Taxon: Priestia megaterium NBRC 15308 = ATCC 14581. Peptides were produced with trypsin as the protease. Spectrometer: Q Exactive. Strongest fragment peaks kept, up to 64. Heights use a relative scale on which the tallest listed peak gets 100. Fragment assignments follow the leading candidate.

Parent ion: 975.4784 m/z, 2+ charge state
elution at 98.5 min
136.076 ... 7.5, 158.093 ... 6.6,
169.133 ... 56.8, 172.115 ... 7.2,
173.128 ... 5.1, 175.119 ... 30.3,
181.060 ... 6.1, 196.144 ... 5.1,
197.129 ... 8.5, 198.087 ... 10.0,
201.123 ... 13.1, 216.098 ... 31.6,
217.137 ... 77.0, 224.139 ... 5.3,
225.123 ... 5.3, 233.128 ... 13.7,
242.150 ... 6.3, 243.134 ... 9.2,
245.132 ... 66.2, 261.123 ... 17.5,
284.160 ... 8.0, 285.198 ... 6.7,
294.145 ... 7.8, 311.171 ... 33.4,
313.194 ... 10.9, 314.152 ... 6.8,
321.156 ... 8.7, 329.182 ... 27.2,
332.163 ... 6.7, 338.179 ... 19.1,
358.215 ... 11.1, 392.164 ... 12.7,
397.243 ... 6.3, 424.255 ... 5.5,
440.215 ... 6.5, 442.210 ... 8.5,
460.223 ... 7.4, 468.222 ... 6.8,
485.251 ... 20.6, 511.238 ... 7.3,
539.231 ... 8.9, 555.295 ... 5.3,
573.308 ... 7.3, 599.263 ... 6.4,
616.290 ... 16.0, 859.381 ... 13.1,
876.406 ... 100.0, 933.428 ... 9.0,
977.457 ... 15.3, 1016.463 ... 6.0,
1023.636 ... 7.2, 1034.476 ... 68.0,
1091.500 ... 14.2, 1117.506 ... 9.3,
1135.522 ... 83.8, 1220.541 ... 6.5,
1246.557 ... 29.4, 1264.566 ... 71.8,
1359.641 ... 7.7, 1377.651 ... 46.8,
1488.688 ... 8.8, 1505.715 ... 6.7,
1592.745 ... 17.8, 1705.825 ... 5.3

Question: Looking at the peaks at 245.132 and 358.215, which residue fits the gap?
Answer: With a residue mass of 113.084, leucine or isoleucine (L/I) matches the gap of 113.083.

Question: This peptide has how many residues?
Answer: Its length is 16 residues.

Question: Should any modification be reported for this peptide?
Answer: Modifications to report: none.

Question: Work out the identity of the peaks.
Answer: 136.076 imm. Y, 158.093 y1-NH3, 173.128 int LS-CO, 175.119 y1, 198.087 int SQ-H2O, 201.123 int LS, 216.098 int SQ, 217.137 a2, 225.123 int LE-H2O, 233.128 int PY-CO, 242.150 int QL, 243.134 int LE, 245.132 b2, 261.123 int PY, 311.171 int LSQ-H2O, 314.152 int MLS-H2O, 321.156 y2-NH3, 329.182 int LSQ, 332.163 int MLS, 338.179 y2, 358.215 b3, 392.164 int PYM, 460.223 int MLSQ, 468.222 y3-NH3, 485.251 y3, 539.231 int PYMF, 555.295 b5-H2O, 573.308 b5, 599.263 y4-NH3, 616.290 y4, 859.381 y6-NH3, 876.406 y6, 977.457 y7, 1016.463 y8-H2O, 1034.476 y8, 1117.506 y9-H2O, 1135.522 y9, 1246.557 y10-H2O, 1264.566 y10, 1359.641 y11-H2O, 1377.651 y11, 1488.688 y12-NH3, 1505.715 y12, 1592.745 y13, 1705.825 y14

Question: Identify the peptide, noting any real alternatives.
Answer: IMLSQLETGTPYMFYR
Estimated confidence: 0.99

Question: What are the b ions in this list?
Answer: b2, b3 and b5.

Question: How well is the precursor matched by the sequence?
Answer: Theoretical m/z = 975.4786, thus error = -0.2 ppm.

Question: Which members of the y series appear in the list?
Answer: y1, y2, y3, y4, y6, y7, y8, y9, y10, y11, y12, y13 and y14.